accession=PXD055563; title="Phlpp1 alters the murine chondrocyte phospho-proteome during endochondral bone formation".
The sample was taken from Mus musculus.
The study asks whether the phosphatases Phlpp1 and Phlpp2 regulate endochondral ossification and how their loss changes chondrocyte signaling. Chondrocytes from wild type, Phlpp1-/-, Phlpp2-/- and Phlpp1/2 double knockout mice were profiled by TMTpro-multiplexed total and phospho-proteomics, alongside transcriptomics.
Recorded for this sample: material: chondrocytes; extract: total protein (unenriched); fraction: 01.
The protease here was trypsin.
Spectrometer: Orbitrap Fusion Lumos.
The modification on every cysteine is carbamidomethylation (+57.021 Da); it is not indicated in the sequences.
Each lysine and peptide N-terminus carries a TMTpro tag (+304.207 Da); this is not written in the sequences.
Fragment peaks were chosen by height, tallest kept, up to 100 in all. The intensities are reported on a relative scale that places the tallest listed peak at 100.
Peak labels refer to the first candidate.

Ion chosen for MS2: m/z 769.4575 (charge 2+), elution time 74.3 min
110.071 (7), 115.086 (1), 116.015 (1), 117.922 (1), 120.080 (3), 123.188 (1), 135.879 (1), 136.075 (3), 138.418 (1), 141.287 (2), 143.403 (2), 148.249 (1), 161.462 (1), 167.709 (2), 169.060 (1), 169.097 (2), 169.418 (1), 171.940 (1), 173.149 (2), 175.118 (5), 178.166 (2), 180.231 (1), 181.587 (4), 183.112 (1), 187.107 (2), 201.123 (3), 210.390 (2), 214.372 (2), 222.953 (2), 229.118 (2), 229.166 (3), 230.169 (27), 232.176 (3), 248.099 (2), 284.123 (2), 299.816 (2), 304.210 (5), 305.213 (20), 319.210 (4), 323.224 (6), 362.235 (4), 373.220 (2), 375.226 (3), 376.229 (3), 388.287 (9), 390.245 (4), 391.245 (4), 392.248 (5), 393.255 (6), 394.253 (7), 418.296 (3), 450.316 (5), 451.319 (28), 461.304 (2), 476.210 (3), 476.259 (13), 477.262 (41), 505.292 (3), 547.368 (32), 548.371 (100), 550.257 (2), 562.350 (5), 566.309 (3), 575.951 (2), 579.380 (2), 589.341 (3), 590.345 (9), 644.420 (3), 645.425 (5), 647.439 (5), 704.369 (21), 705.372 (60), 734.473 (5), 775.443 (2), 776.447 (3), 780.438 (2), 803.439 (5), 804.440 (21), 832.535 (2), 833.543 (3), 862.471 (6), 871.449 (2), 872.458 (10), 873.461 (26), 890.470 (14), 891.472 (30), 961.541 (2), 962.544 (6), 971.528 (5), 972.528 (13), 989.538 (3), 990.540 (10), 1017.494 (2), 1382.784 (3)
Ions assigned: y1 +K at 451.319, y2 +P at 548.371, y3 +V at 647.439, y4 +S at 734.473, y5 +V at 833.543, b1 +G at 362.235, b2 +D at 477.262, b3 +I at 590.345, b4 +D at 705.372, b5 +V at 804.440, b6 +S at 891.472, b7 +V at 990.540, b6-18 at 873.461, b7-18 at 972.528, a3 at 562.350, a5 at 776.447, a7 at 962.544, internal VS-18 at 169.097, internal VS at 187.107, internal DI-28 at 201.123, internal DI at 229.118, cleaved tag at 305.213
Match: GDIDVSVPK [near certain]
Mods: only the fixed ones
Chemical formula: C56[13C]14H118N12[15N]4O21
Calculated monoisotopic mass: 1536.9009 Da
Mass error: -0.3 ppm
Intensity explained: 56%
Cleavages seen: 8 of 8
Protein's organism: Mus musculus